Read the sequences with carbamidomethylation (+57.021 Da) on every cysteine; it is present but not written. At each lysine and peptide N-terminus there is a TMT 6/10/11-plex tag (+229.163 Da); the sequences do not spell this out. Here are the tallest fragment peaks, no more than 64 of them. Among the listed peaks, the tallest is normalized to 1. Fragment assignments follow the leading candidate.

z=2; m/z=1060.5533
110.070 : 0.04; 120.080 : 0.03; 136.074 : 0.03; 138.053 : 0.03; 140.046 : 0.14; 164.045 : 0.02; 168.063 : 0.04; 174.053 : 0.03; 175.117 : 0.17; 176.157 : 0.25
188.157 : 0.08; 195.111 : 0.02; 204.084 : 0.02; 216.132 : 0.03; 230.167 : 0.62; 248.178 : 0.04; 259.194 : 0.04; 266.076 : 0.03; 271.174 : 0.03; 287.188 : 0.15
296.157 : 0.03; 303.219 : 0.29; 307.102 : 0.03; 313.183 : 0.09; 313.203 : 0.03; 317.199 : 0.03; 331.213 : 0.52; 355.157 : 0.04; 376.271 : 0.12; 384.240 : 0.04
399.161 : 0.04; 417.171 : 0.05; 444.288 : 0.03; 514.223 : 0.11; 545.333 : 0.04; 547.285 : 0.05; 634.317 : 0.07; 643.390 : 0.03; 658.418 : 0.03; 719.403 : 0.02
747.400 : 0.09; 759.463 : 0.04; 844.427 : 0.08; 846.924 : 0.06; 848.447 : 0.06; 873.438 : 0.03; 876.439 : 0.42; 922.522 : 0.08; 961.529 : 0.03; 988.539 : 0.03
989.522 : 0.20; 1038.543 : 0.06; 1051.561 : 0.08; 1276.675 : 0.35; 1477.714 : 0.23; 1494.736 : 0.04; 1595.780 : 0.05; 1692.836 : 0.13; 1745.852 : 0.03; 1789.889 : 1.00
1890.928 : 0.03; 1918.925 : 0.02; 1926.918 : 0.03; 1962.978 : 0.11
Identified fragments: imm(Y) (136.074); y_1 (175.117); internal PP (195.111); tag ion (230.167); y_2-NH3 (271.174); internal PPT (296.157); a_1 (303.219); b_1 (331.213); internal PQE (355.157); internal PTW(+31.99)-H2O (399.161); internal PTW(+31.99) (417.171); y_4 (444.288); internal PPTW(+31.99) (514.223); y_5 (545.333); y_6 (658.418); y_7 (759.463); b_5 (844.427); y_14++ (846.924); y_8 (922.522); y_9 (1051.561); y_11 (1276.675); y_12-NH3 (1477.714); y_12 (1494.736); y_13 (1595.780); y_14 (1692.836); y_15 (1789.889)
Suggested sequence: TPPTW(+31.99)PQEYTLTGVLR (good)
PTMs: dioxidation on W5 | Chemical formula: C94[13C]4H151N22[15N]O29 | Error: -10.9 ppm | Cleavages seen: 12 of 15 | Protein: Counting factor associated protein D (NEMVEDRAFT_v1g185623, A7S4P4) | Measured neutral mass: 2119.092 Da

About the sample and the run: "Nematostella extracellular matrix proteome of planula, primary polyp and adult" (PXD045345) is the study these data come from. Source species: Nematostella vectensis. The sample: material: decellularized mesoglea (extracellular matrix). Protease: trypsin. The data come from Q Exactive.